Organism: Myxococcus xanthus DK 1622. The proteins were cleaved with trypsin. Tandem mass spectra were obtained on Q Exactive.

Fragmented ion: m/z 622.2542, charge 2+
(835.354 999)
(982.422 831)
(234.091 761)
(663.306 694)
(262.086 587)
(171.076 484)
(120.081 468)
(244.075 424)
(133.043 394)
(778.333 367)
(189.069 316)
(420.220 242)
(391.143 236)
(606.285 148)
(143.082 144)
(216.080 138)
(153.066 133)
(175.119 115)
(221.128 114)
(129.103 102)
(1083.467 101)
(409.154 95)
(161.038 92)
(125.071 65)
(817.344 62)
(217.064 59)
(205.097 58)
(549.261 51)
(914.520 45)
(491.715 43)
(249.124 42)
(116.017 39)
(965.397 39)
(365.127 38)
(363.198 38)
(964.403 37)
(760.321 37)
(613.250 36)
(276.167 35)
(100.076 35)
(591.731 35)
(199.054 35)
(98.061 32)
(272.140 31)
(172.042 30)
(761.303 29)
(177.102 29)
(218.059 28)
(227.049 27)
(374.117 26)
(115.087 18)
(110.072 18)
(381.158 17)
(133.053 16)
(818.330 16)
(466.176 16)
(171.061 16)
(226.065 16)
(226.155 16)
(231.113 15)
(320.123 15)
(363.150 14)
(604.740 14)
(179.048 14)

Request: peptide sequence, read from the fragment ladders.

Taking the precursor at m/z 622.2542 with its charge of 2+, we get a neutral mass of 1242.494 Da.

y series, read from the C-terminus, beginning at water plus a proton (19.018):
y1 175.119: +156.101 = R
y2 276.167: +101.048 = T
y3 363.198: +87.031 = S
y4 420.220: +57.022 = G
y5 549.261: +129.041 = E
y6 606.285: +57.024 = G
y7 663.306: +57.021 = G
y8 778.333: +115.027 = D
y9 835.354: +57.021 = G
y10 982.422: +147.068 = F
y11 1083.467: +101.045 = T
Difference between MH+ and the last y ion: 160.03 = C(+57.02)

The b series goes from the N-terminus, and its starting value is a proton (1.007):
b2 262.086: +261.079 = possibly C(+57.02) + T, or M(+15.99) + N
b3 409.154: +147.068 = F
b4 466.176: +57.022 = G

The matched peptide is C[+57.0215]TFGDGGEGSTR, calculated mass 1242.494 Da.

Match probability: 99%
Annotation: Imm-F = 120.081; a1 = 133.043; y1 = 175.119; internal FG-CO = 177.102; internal FG = 205.097; internal TF-CO = 221.128; internal TF-H2O = 231.113; a2 = 234.091; b2-H2O = 244.075; internal TF = 249.124; b2 = 262.086; y2 = 276.167; internal FGD = 320.123; y3 = 363.198; a3 = 381.158; b3-H2O = 391.143; b3 = 409.154; y4 = 420.220; b4 = 466.176; y10++ = 491.715; y5 = 549.261; y6 = 606.285; precursor-H2O++ = 613.250; y7 = 663.306; y8-H2O = 760.321; y8-NH3 = 761.303; y8 = 778.333; y9-H2O = 817.344; y9-NH3 = 818.330; y9 = 835.354; y10-H2O = 964.403; y10-NH3 = 965.397; y10 = 982.422; y11 = 1083.467